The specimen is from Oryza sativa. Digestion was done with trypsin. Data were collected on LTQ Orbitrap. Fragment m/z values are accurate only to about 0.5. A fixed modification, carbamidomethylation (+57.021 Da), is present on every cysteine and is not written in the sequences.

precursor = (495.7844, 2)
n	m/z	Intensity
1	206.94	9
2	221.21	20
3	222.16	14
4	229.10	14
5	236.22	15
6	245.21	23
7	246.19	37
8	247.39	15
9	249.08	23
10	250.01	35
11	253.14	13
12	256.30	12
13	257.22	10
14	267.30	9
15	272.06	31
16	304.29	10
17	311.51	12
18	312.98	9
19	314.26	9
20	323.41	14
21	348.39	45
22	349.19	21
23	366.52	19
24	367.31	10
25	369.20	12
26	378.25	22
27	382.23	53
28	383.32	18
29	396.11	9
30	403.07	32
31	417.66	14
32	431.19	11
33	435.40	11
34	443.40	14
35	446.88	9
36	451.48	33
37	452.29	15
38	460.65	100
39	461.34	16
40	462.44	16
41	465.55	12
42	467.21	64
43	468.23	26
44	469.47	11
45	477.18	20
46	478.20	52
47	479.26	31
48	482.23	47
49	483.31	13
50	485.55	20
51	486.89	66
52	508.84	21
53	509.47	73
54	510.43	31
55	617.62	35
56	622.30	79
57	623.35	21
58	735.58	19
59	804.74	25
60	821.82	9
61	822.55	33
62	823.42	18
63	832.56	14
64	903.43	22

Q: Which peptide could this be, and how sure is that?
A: APSLLGGFTK
Est. probability: 98%

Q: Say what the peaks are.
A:
- b3+, 256.30
- b4+, 369.20
- y3-NH3+, 378.25
- y9++, 460.65
- b5+, 482.23
- b5+ M+1, 483.31
- parent-H2O++, 486.89
- y5+, 509.47
- y5+ M+1, 510.43
- y6+, 622.30
- y6+ M+1, 623.35
- y7+, 735.58
- y8+, 822.55
- y8+ M+1, 823.42

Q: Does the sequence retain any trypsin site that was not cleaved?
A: No, none.

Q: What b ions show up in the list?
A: b3, b4 and b5.